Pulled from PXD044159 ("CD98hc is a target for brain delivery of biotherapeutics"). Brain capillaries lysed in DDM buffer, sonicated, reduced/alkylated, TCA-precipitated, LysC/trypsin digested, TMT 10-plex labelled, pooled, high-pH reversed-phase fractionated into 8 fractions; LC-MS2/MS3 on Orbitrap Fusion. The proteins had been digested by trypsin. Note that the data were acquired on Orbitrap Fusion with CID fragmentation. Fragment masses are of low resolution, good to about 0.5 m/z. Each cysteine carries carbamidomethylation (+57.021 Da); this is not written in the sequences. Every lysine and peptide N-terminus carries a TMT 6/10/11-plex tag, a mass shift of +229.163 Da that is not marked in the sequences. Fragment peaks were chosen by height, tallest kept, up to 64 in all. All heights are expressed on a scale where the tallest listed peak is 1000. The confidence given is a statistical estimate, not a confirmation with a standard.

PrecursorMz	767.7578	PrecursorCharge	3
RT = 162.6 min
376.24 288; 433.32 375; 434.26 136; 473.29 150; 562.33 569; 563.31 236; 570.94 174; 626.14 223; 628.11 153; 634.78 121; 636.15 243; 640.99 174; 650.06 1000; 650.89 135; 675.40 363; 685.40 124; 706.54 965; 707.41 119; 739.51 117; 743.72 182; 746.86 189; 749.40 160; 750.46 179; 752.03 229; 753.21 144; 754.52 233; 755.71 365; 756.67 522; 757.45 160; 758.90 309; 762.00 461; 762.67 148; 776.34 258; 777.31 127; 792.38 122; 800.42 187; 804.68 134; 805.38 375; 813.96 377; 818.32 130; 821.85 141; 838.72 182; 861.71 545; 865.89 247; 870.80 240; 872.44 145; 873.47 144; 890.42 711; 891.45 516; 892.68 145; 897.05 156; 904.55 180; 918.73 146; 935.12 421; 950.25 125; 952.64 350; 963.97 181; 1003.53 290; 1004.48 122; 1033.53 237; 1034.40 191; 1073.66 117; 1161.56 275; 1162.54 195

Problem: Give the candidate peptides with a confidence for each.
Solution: SLMETLEQHLNTLEGK - 99%

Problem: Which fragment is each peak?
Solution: 376.24 [y1], 433.32 [y2], 434.26 [y2 M+1], 562.33 [y3], 563.31 [y3 M+1], 570.94 [y8²⁺], 634.78 [y9²⁺], 640.99 [b9-H2O²⁺], 650.06 [b9²⁺], 675.40 [y4], 706.54 [b10²⁺], 754.52 [b11-H2O²⁺], 755.71 [y11²⁺], 762.00 [p-H2O³⁺], 776.34 [y5], 777.31 [y5 M+1], 813.96 [b12²⁺], 870.80 [y13²⁺ or b13²⁺], 872.44 [y6-H2O], 890.42 [y6], 891.45 [y6 M+1], 904.55 [b6], 935.12 [b14²⁺], 963.97 [b15²⁺], 1003.53 [y7], 1004.48 [y7 M+1], 1033.53 [b7], 1034.40 [b7 M+1], 1161.56 [b8], 1162.54 [b8 M+1]

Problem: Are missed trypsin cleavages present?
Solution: It has none.